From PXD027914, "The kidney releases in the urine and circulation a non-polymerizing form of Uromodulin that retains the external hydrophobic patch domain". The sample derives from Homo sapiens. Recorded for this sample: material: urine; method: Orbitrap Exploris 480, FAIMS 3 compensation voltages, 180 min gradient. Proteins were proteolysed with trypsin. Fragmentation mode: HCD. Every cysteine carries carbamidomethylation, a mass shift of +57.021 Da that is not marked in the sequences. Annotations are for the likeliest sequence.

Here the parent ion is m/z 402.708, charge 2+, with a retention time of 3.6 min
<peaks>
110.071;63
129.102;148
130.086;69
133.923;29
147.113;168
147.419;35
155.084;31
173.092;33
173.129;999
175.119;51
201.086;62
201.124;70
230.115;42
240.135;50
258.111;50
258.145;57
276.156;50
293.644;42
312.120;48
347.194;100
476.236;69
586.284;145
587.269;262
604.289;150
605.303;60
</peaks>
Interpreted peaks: 129.102 (y1-H2O) | 130.086 (y1-NH3) | 147.113 (y1) | 173.092 (internal EA-CO) | 173.129 (a2) | 201.086 (internal EA) | 201.124 (b2) | 230.115 (internal QE-CO) | 258.111 (internal QE) | 258.145 (y2-H2O) | 276.156 (y2) | 293.644 (y5-H2O++) | 347.194 (y3) | 476.236 (y4) | 586.284 (y5-H2O) | 587.269 (y5-NH3) | 604.289 (y5)
Assignment: SLQEAEK [highly likely, 90%] or LSQEAEK [less likely, 5%]
Elemental formula: C33H57N9O14 | Calculated mass: 803.4025 Da | Share of listed intensity explained: 87% | Backbone bonds with an ion: 5 of 6 | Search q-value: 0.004 | Source protein: BRO1 domain-containing protein BROX (BROX, Q5VW32) | Protein positions: 273-279